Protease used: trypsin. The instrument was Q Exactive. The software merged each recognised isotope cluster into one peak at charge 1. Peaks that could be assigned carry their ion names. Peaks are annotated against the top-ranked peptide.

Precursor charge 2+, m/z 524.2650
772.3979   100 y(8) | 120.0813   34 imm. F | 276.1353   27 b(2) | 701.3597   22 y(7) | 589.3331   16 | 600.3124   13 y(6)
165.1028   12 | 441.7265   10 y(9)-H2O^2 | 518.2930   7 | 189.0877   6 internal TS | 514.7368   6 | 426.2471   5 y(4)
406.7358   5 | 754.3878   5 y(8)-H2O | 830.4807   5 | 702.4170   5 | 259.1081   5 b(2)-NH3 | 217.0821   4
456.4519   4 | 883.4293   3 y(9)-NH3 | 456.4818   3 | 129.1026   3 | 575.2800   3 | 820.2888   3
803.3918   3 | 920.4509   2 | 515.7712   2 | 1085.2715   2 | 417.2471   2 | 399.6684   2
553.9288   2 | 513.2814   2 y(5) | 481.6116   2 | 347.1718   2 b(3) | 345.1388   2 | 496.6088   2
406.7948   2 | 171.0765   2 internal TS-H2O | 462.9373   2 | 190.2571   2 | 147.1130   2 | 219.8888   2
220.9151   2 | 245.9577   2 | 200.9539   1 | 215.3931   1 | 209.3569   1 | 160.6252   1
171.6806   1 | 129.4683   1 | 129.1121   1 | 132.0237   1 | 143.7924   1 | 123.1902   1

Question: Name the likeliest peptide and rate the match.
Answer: FQATSSPGPR
P(correct): 0.99

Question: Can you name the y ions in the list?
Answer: y4, y5, y6, y7 and y8.

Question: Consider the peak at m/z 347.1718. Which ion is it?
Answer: The signal at m/z 347.1718 is annotated b(3): the first 3 residues (FQA), charge 1+.

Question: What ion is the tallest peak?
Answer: The ion y(8) accounts for m/z 772.3979: the last 8 residues (ATSSPGPR), charge 1+.